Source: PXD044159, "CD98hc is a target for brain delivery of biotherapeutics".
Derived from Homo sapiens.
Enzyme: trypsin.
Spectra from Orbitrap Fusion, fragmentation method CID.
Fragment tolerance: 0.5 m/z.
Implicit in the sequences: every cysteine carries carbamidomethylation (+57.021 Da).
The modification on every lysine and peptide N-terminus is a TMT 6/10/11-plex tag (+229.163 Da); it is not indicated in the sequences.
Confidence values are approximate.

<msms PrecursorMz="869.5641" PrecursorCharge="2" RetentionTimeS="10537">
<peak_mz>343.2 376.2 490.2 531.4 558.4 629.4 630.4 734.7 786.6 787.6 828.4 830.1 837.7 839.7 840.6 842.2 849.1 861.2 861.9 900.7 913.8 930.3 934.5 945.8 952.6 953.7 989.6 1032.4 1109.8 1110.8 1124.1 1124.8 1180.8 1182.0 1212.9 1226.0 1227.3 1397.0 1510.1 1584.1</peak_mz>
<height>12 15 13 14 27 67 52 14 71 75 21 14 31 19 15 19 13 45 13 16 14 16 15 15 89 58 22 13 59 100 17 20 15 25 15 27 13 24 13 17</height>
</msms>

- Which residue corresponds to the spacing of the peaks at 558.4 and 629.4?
  It works out to 71.0, which fits alanine (A) (residue mass 71.0).

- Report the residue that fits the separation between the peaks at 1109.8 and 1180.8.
  Observed difference: 71.0. Matching residue: alanine (A). Residue mass: 71.0.

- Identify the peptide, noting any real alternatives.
  LSQAPLLPSLLK (99%)

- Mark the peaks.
  376.2 y(1); 786.6 y(5); 1109.8 y(8); 1180.8 y(9); 343.2 b(1); 558.4 b(3); 629.4 b(4); 952.6 b(7); 953.7 b(7) isotope